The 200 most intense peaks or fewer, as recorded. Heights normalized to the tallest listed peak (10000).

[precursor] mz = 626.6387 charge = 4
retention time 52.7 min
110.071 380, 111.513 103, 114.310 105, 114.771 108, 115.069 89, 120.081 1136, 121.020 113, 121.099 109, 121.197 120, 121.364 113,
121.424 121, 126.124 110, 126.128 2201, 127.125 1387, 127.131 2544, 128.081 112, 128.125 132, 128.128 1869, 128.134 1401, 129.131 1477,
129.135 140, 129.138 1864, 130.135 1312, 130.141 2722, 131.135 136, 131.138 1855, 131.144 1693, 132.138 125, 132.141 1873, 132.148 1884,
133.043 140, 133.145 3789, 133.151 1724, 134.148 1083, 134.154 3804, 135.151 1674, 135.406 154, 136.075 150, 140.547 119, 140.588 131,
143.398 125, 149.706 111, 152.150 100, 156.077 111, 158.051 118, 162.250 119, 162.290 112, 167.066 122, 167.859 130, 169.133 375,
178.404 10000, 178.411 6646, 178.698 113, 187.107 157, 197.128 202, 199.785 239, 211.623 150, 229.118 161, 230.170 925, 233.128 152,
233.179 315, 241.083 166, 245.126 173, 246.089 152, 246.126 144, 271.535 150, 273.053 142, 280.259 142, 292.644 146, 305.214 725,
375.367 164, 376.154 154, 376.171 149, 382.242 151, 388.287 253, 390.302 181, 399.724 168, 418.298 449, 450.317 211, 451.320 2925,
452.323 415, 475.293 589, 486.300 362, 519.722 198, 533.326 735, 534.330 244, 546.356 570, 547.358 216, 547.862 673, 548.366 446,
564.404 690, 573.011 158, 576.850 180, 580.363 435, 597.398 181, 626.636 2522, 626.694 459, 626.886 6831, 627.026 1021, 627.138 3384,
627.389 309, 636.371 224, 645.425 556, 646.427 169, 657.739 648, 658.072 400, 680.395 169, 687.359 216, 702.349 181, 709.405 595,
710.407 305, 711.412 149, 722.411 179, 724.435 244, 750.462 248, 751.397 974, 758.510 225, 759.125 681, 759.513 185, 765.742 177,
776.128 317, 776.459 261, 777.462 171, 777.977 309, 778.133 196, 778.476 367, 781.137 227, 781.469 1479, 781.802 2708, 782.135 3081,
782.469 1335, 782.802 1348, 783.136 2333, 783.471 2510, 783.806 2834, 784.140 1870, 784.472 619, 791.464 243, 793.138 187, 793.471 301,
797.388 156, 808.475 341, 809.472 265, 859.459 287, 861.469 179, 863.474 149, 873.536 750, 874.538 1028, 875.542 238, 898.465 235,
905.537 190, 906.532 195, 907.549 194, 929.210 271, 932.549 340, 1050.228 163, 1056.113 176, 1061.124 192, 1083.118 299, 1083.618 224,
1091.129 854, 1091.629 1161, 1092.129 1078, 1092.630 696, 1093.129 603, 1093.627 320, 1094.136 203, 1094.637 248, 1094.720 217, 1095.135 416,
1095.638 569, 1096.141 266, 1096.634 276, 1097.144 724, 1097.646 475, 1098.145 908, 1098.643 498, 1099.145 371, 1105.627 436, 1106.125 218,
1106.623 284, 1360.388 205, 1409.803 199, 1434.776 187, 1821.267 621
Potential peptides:
1. [+304.2071]-LDFLRPYTVPNK[+304.2071]K[+304.2071], 0.98
Modifications: a TMTpro tag on the N-terminus, a TMTpro tag on K12 and a TMTpro tag on K13
Calculated monoisotopic mass: 2502.5144 Da
Intensity explained: 46%
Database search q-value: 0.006
Source protein: Proteasome subunit beta type-7 (PSMB7, Q99436)
Organism: Homo sapiens
Precursor neutral mass: 2502.526 Da
Order not fixed by the main ion series: P6-T8, P10-K12
Fragment assignments: 451.320 = y1, 1094.720 = y4, 547.862 = y4(2+), 597.398 = y5(2+), 777.977 = y8(2+), 657.739 = y11(3+), 418.298 = b1, 533.326 = b2, 680.395 = b3, 793.471 = b4, 475.293 = b5(2+), 1409.803 = b9, 932.549 = b5-NH3, 390.302 = a1, 626.636 = precursor(4+), 120.081 = immonium F, 136.075 = immonium Y, 305.214 = cleaved tag, 126.124 = reporter, 126.128 = reporter, 127.125 = reporter, 127.131 = reporter, 128.125 = reporter, 128.128 = reporter, 128.134 = reporter, 129.131 = reporter, 129.135 = reporter, 129.138 = reporter, 130.135 = reporter, 130.141 = reporter, 131.135 = reporter, 131.138 = reporter, 131.144 = reporter, 132.138 = reporter, 132.141 = reporter, 132.148 = reporter, 133.145 = reporter, 133.151 = reporter, 134.148 = reporter, 134.154 = reporter, 135.151 = reporter, 452.323 = y1+i, 534.330 = b2+i, 548.366 = y4(2+)+i, 626.886 = precursor(4+)+i, 627.138 = precursor(4+)+2i, 627.389 = precursor(4+)+3i, 658.072 = y11(3+)+i, 778.476 = y8(2+)+i

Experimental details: This one is from Homo sapiens. Proteins were cut into peptides with trypsin. Acquired on Orbitrap Fusion Lumos with HCD.